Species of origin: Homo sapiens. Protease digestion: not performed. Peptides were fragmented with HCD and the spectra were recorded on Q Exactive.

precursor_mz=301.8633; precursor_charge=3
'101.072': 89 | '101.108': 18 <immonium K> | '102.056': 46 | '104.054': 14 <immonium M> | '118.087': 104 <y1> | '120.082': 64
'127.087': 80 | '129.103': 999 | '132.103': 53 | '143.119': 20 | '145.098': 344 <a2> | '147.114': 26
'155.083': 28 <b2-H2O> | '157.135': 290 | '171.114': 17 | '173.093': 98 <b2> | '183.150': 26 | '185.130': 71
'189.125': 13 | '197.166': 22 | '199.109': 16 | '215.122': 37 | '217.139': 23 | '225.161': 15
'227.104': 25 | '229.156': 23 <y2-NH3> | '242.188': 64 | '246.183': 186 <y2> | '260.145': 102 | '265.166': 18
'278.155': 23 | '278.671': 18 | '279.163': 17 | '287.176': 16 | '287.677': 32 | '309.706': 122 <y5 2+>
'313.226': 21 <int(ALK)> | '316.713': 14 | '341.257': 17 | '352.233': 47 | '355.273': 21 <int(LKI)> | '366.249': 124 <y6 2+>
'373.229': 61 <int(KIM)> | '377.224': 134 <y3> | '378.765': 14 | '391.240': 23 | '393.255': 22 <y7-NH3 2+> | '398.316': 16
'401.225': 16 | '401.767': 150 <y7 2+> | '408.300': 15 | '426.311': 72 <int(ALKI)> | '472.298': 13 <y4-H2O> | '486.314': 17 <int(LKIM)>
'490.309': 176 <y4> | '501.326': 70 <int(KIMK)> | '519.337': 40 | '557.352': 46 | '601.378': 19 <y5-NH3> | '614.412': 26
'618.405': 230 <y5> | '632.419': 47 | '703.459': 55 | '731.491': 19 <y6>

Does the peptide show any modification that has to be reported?
No, none.

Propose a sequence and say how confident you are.
TALKIMKV
How sure: 95%

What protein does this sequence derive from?
Max-like protein X (MLX, Q9UH92), residues 206 to 213.

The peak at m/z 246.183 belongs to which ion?
For m/z 246.183, the assignment is y2: the last 2 residues (KV), charge 1+.